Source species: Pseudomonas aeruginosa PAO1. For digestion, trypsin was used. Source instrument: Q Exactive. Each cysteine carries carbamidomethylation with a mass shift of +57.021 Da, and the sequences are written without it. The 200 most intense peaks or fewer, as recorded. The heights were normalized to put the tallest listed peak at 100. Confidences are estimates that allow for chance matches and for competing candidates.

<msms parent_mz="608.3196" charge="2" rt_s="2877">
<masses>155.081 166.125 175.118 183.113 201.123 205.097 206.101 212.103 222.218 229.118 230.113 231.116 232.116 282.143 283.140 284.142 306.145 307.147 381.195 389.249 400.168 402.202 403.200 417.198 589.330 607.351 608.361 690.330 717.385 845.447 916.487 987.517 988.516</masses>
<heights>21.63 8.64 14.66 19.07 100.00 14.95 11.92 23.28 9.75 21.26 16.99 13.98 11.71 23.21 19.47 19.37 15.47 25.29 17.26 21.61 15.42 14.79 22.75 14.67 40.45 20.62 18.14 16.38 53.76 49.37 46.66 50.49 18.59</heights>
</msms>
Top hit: EVAAQQAELTR
Chance of being right: 0.99
Modifications: none | Calculated monoisotopic mass: 1214.6255 Da | Share of listed intensity explained: 54% | Backbone bonds with an ion: 7 of 10 | Protein: B-type flagellin (fliC, P72151) | Location: 115-125 | Neutral mass: 1214.625 Da
Interpreted peaks: 175.12 is y1, 201.12 is a2, 229.12 is b2, 282.14 is b3-H2O, 389.25 is y3, 589.33 is y5, 717.39 is y6, 845.45 is y7, 916.49 is y8, 987.52 is y9, 988.52 is y9 13C